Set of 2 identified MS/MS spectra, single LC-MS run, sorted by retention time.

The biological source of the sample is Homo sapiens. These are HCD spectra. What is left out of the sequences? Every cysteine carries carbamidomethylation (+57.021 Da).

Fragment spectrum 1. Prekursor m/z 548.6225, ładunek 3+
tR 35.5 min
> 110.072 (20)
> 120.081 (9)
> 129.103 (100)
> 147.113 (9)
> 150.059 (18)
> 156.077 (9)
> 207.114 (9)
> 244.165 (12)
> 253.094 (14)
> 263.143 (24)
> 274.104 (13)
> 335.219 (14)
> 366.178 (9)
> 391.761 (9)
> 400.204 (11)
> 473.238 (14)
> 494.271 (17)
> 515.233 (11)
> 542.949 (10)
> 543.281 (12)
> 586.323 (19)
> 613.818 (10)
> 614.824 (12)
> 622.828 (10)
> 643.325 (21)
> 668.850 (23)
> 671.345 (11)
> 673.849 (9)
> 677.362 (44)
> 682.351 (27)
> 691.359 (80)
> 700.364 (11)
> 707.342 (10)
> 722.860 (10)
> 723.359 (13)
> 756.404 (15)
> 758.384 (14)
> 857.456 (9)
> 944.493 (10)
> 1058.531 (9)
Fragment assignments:
150.059 → y1
263.143 → y2
400.204 → y3
515.233 → y4
643.325 → y5
756.404 → y6
857.456 → y7
944.493 → y8
1058.531 → y9
614.824 → y11 2+
722.860 → y13 2+
758.384 → y14 2+
473.238 → b5
586.323 → b6
700.364 → b7
622.828 → b12 2+
691.359 → b13 2+
682.351 → b7-H2O
613.818 → b12-H2O 2+
542.949 → prec-NH3 3+
253.094 → int DH
274.104 → int SEG
366.178 → int DHI
494.271 → int LKDH
110.072 → imm. H
543.281 → prec-NH3 3+ 13C
723.359 → y13 2+ 13C
Best hit: KASEGLNSTLKDHIM
Confidence: 0.99
Modified residues: none; Formula: C69H118N20O24S; Share of listed intensity explained: 62%; Residues the ladder does not order: S3-E4

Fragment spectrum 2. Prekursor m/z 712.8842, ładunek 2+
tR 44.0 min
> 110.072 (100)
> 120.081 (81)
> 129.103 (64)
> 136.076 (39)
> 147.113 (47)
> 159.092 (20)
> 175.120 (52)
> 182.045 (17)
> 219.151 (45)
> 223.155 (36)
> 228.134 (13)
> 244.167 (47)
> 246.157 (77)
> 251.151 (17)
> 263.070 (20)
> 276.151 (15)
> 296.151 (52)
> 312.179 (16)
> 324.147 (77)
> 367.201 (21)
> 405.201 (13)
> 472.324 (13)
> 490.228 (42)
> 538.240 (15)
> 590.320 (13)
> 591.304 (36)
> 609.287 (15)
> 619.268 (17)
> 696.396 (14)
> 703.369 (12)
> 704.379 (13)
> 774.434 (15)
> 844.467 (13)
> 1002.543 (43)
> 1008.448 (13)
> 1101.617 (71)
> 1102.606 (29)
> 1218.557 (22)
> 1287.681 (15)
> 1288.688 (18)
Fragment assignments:
147.113 → y1
276.151 → y2
590.320 → y5
774.434 → y7
1002.543 → y9
1101.617 → y10
1287.681 → y11
324.147 → b2
538.240 → b4
129.103 → y1-H2O
405.201 → b3-H2O
296.151 → a2
704.379 → prec-NH3 2+
110.072 → imm. H
159.092 → imm. W
1288.688 → y11 13C
Best hit: HWVDIALKDAEK
Confidence: 0.99
Modified residues: none; Formula: C65H101N17O19; Share of listed intensity explained: 45%; Residues the ladder does not order: A6-L7, K8-A10